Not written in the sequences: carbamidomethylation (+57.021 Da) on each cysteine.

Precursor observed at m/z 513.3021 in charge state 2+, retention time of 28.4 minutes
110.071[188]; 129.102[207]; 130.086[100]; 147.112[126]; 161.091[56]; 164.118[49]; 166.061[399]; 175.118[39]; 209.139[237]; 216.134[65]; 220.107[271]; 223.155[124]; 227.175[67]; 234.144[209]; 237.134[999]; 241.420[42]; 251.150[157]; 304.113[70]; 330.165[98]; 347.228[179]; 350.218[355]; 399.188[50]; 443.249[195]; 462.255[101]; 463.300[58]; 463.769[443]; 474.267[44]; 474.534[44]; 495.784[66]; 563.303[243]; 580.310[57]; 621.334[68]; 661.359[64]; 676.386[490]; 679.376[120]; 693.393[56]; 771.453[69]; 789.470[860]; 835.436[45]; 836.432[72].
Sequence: VHIITDLSK (99%)
Mods: none; Elemental formula: C46H80N12O14; Source protein: Hypothetical lipoprotein (Fjoh_5006, A5F9W8); Organism: Flavobacterium johnsoniae; Neutral mass: 1024.590 Da; Peptide ends: one end was not made by the enzyme
Ions assigned:
110.071[188] <Imm-H>; 129.102[207] <y1-H2O>; 130.086[100] <y1-NH3>; 147.112[126] <y1>; 161.091[56] <?>; 164.118[49] <?>; 166.061[399] <?>; 175.118[39] <?>; 209.139[237] <a2>; 216.134[65] <y2-H2O>; 220.107[271] <?>; 223.155[124] <int HI-CO>; 227.175[67] <int II>; 234.144[209] <y2>; 237.134[999] <b2>; 241.420[42] <?>; 251.150[157] <int HI>; 304.113[70] <?>; 330.165[98] <int ITD>; 347.228[179] <y3>; 350.218[355] <b3>; 399.188[50] <?>; 443.249[195] <int IITD>; 462.255[101] <y4>; 463.300[58] <b4>; 463.769[443] <y8²⁺>; 474.267[44] <?>; 474.534[44] <?>; 495.784[66] <?>; 563.303[243] <y5>; 580.310[57] <?>; 621.334[68] <?>; 661.359[64] <b6-H2O>; 676.386[490] <y6>; 679.376[120] <b6>; 693.393[56] <?>; 771.453[69] <y7-H2O>; 789.470[860] <y7>; 835.436[45] <?>; 836.432[72] <?>.

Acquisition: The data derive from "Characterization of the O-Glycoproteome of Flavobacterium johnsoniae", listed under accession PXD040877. The sample was obtained from Flavobacterium johnsoniae UW101. Conditions of this sample: strain: UW101; extract: SDS-PAGE gel bands, trypsin digest. The protease used was trypsin. The measurements were made on Orbitrap Fusion Lumos.